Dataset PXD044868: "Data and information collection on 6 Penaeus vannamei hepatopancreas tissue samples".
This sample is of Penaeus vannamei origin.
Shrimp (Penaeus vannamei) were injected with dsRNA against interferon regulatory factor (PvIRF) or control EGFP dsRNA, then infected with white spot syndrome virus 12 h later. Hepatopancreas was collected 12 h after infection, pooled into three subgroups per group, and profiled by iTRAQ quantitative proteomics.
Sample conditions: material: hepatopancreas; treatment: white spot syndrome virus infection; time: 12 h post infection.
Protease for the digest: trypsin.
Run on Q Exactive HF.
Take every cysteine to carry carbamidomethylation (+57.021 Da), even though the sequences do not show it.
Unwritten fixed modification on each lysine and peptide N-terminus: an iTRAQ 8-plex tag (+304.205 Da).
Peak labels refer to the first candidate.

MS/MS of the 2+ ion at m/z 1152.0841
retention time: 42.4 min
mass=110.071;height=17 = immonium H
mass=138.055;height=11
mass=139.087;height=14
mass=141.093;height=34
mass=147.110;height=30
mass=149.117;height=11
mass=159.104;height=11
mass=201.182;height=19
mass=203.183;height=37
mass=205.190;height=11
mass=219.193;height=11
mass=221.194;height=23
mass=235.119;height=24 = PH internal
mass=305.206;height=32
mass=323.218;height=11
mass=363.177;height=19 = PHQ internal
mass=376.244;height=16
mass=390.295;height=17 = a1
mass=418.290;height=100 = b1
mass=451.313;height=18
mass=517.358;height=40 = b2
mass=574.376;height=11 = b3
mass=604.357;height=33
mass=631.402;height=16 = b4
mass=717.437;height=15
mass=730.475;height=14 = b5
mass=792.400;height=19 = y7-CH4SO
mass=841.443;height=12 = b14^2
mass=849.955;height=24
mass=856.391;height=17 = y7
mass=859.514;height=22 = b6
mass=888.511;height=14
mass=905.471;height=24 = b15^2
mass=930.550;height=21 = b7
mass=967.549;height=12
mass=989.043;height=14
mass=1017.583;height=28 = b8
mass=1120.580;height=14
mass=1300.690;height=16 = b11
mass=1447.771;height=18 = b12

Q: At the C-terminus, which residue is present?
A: Q = glutamine.

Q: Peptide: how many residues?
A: The peptide is 19 residues long.

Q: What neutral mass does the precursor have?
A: Subtract 1.00728 from the m/z and multiply the result by 2: 2302.154 Da.

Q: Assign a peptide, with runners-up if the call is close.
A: IVGGVEASPGEFPHQISM(+15.99)Q (99%)

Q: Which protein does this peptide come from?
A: Trypsin 3 (C7M84_020195, A0A3R7PD60), residues 33 to 51.